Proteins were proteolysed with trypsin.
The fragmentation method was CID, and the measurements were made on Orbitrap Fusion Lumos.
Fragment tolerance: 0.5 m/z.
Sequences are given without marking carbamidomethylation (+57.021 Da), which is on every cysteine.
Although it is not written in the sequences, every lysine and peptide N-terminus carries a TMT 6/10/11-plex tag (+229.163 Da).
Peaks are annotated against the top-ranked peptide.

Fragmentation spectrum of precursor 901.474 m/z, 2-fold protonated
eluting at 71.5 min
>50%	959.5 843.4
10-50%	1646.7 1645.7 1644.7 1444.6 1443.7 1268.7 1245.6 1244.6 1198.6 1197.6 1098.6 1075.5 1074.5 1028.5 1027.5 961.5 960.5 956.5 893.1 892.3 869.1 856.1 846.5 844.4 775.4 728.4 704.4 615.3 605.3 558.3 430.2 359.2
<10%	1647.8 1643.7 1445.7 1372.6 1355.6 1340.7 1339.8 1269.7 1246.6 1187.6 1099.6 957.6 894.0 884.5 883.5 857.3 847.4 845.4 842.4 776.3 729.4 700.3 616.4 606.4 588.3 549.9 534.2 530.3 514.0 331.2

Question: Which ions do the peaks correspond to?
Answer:
a(1): 331.2
b(1): 359.2
b(2): 430.2
a(3): 530.3
y(4): 534.2
b(3): 558.3
y(5)-NH3: 588.3
y(5): 605.3
y(5) 13C: 606.4
b(4): 615.3
b(4) 13C: 616.4
a(5): 700.3
y(6): 704.4
b(5): 728.4
b(5) 13C: 729.4
y(7): 775.4
y(7) 13C: 776.3
b(6): 843.4
b(6) 13C: 844.4
y(8): 846.5
y(8) 13C: 847.4
p-H2O²⁺: 892.3
b(7): 956.5
b(7) 13C: 957.6
y(9): 959.5
y(9) 13C: 960.5
b(8): 1027.5
b(8) 13C: 1028.5
y(10): 1074.5
y(10) 13C: 1075.5
b(9): 1098.6
b(9) 13C: 1099.6
y(11): 1187.6
b(10): 1197.6
b(10) 13C: 1198.6
y(12): 1244.6
y(12) 13C: 1245.6
b(11): 1268.7
b(11) 13C: 1269.7
b(12): 1339.8
b(12) 13C: 1340.7
y(13)-NH3: 1355.6
y(13): 1372.6
y(14): 1443.7
y(14) 13C: 1444.6

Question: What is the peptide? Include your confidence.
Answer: EAQGLDLAAVAAQCR - 99%

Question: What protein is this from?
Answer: Transcriptional regulator, XRE family (Synpcc7942_1056, Q31PD3), residues 23 to 37.

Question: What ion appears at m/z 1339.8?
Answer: The peak at m/z 1339.8 is assigned to b(12), which represents the first 12 residues (EAQGLDLAAVAA), charge 1+.

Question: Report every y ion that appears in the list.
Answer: y4, y5, y6, y7, y8, y9, y10, y11, y12, y13 and y14.